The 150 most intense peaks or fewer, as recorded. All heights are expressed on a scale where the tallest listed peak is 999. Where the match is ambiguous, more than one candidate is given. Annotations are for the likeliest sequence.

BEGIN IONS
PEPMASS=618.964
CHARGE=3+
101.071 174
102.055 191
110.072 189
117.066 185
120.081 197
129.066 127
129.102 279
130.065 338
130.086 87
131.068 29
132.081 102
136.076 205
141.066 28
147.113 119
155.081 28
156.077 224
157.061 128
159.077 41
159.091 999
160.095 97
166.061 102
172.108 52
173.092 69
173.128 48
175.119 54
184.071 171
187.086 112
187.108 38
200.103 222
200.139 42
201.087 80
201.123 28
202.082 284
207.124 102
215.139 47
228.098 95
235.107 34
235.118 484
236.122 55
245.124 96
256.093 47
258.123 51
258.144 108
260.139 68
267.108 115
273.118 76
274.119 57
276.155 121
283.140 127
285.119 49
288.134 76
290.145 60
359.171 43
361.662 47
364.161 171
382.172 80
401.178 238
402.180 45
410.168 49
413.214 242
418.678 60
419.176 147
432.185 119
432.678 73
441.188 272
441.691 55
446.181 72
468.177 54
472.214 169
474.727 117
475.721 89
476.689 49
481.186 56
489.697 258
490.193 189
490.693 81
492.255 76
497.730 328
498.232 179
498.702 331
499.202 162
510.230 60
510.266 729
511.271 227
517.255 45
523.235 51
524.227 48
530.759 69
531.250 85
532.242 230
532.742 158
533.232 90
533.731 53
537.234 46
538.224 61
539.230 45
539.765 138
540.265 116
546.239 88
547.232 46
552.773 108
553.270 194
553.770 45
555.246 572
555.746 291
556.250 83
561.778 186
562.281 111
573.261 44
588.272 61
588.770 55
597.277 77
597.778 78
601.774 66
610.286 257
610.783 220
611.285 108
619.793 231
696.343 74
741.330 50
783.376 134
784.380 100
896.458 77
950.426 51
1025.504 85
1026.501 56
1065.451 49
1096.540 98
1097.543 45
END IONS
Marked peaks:
147.113,y1
276.155,y2
413.214,y3
510.266,y4
696.343,y5
783.376,y6
896.458,y7
1025.504,y8
1096.540,y9
202.082,b2
273.118,b3
401.178,b4
472.214,b5
573.261,b6
129.102,y1-H2O
130.086,y1-NH3
258.144,y2-H2O
492.255,y4-H2O
539.765,y9-H2O++
184.071,b2-H2O
555.246,b6-H2O
741.330,b7-H2O
117.066,a1
245.124,a3
359.171,int. ATW
364.161,int. PHE
101.071,Q immonium
102.055,E immonium
110.072,H immonium
159.091,W immonium
160.095,W immonium isotope
402.180,b4 isotope
511.271,y4 isotope
540.265,y9-H2O++ isotope
556.250,b6-H2O isotope
784.380,y6 isotope
1026.501,y8 isotope
1097.543,y9 isotope
Peptide: (cam)-SGAQATWAELSWPHEK
How sure: favoured
Neutral mass: 1853.870 Da

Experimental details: Sample: Rattus norvegicus. The digestion used trypsin.